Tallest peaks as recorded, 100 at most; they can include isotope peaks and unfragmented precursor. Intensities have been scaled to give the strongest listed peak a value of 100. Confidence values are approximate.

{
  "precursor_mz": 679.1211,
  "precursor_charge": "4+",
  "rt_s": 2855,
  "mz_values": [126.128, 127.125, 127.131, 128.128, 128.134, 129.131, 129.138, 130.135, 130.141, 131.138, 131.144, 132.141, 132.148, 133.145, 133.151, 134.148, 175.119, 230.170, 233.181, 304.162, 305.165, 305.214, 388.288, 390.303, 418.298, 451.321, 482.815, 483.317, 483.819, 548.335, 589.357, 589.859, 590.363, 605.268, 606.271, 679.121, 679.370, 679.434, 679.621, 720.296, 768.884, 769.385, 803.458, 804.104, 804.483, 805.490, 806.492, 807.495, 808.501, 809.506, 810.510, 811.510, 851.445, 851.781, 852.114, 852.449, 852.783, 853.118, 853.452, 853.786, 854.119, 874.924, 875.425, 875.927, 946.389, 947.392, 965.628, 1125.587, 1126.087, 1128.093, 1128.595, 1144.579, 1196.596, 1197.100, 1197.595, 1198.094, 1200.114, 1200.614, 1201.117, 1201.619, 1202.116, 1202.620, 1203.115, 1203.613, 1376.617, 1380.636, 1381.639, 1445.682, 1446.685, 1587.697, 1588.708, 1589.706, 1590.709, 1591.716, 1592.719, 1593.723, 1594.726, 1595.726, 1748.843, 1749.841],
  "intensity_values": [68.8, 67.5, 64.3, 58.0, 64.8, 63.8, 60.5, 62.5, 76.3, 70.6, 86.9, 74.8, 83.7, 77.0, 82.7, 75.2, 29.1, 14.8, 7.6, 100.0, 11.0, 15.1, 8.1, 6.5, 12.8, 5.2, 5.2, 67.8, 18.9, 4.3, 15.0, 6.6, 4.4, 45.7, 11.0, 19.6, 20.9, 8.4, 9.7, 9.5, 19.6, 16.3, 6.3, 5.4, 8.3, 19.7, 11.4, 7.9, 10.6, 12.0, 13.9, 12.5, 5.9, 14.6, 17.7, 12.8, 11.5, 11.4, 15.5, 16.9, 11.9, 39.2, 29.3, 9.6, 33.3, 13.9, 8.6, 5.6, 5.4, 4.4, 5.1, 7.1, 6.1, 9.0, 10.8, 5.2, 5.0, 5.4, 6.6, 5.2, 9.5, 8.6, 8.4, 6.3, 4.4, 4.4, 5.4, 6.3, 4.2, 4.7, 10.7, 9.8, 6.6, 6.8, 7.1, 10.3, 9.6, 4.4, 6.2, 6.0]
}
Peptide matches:
  [TMTpro]-IK[TMTpro]DPDASK[TMTpro]PEDWDER [very high]
Formula: C101[13C]21H192N24[15N]6O38 | Monoisotopic mass: 2712.4540 Da | Explained intensity: 79% | Bond coverage: 8 of 14 | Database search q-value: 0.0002 | Protein match: Calreticulin (CALR, P27797) | Protein positions: 208-222 | Organism: Homo sapiens
Explained peaks: 126.13 tag reporter, 127.13 tag reporter, 127.13 tag reporter, 128.13 tag reporter, 128.13 tag reporter, 129.13 tag reporter, 129.14 tag reporter, 130.14 tag reporter, 130.14 tag reporter, 131.14 tag reporter, 131.14 tag reporter, 132.14 tag reporter, 132.15 tag reporter, 133.15 tag reporter, 133.15 tag reporter, 134.15 tag reporter, 175.12 y1, 304.16 y2, 305.17 y2 isotope, 305.21 whole tag, 390.30 a1, 418.30 b1, 483.32 b3²⁺, 483.82 b3²⁺ isotope, 548.34 int(K[TMTpro]D), 589.36 b5²⁺, 589.86 b5²⁺ isotope, 590.36 b5²⁺ 2nd isotope, 605.27 y4, 606.27 y4 isotope, 679.12 p⁴⁺, 679.37 p⁴⁺ isotope, 679.62 p⁴⁺ 2nd isotope, 720.30 y5, 768.88 y10²⁺, 769.39 y10²⁺ isotope, 803.46 int(PDASK[TMTpro]), 804.10 b13³⁺, 874.92 y12²⁺, 875.43 y12²⁺ isotope, 875.93 y12²⁺ 2nd isotope, 946.39 y7, 947.39 y7 isotope, 965.63 b3, 1748.84 y12, 1749.84 y12 isotope

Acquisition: The specimen is from Homo sapiens. Proteins were subjected to digestion with trypsin. Precursors were fragmented using HCD; instrument: Orbitrap Exploris 480.